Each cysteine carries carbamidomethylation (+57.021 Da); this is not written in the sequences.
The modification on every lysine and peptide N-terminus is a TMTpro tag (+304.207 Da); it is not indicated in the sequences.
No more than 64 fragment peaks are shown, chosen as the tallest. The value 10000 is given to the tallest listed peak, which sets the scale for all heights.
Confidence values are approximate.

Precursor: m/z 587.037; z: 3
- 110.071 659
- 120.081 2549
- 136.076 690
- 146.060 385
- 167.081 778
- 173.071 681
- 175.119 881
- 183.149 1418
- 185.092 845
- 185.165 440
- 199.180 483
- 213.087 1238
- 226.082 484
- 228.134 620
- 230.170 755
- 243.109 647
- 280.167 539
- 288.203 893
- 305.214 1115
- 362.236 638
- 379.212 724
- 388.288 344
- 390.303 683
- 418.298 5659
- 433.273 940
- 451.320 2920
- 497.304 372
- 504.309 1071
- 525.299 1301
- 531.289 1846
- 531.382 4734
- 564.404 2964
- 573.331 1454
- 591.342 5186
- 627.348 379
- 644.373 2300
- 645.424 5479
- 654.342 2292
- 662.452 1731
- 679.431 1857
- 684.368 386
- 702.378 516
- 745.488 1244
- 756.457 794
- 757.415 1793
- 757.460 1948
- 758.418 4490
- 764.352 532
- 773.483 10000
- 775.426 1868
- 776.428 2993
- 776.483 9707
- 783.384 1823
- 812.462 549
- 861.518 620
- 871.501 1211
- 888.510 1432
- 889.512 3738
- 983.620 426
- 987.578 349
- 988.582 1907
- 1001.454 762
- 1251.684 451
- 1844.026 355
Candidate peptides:
- LINQPLPDLK, 99%
Modified residues: only the fixed ones
Molecular formula: C69[13C]14H141N15[15N]4O21
Monoisotopic mass: 1758.0901 Da
Share of listed intensity explained: 46%
Bonds covered: 8 of 9
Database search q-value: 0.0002
Protein: Microtubule-associated protein 2 (Map2, P15146)
Location: 1665-1674
Organism: Rattus norvegicus
Order not fixed by the main ion series: P5-L6
Annotation:
- 185.09: int. PD-CO
- 213.09: int. PD
- 228.13: int. IN
- 243.11: int. NQ
- 305.21: tag ion
- 390.30: a(1)
- 418.30: b(1)
- 451.32: y(1)
- 531.38: b(2)
- 564.40: y(2)
- 645.42: b(3)
- 679.43: y(3)
- 745.49: a(4)
- 756.46: b(4)-NH3
- 773.48: b(4)
- 776.48: y(4)
- 983.62: b(6)

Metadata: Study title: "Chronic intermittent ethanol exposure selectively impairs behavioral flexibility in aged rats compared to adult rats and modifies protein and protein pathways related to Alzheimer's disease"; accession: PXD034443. This sample is of Rattus norvegicus origin. Experimental condition: material: hippocampus; time: young adult (8 weeks old at start); tmt mix: ethanol gavage and water gavage rats; fraction: 17. enzyme=trypsin. Instrument used: Q Exactive HF.